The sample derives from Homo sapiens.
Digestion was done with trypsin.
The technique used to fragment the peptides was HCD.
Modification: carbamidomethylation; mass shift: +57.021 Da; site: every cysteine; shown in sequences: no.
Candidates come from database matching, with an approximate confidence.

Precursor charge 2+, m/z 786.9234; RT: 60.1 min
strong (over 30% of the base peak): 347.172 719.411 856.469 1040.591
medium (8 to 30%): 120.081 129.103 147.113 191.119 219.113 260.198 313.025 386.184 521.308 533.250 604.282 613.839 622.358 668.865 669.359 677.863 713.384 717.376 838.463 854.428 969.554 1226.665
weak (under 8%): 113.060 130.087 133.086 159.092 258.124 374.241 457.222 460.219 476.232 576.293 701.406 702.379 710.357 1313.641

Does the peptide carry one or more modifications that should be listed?
None.

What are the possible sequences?
FAQWAIHPTFNLK
Estimated probability: 99%

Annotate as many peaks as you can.
147.113  y1
260.198  y2
374.241  y3
521.308  y4
622.358  y5
719.411  y6
856.469  y7
969.554  y8
1040.591  y9
1226.665  y10
613.839  y10++
677.863  y11++
713.384  y12++
219.113  b2
347.172  b3
533.250  b4
604.282  b5
717.376  b6
854.428  b7
1313.641  b11
129.103  y1-H2O
130.087  y1-NH3
701.406  y6-H2O
702.379  y6-NH3
838.463  y7-H2O
668.865  y11-H2O++
669.359  y11-NH3++
191.119  a2
576.293  a5
258.124  internal WA
386.184  internal AQW
457.222  internal AQWA
460.219  internal PTFN
120.081  imm(F)
159.092  imm(W)

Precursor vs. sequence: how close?
With a calculated m/z of 786.9197, the error comes to +4.7 ppm.

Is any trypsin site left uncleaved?
No missed cleavages.

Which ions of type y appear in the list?
y1, y2, y3, y4, y5, y6, y7, y8, y9, y10, y11 and y12.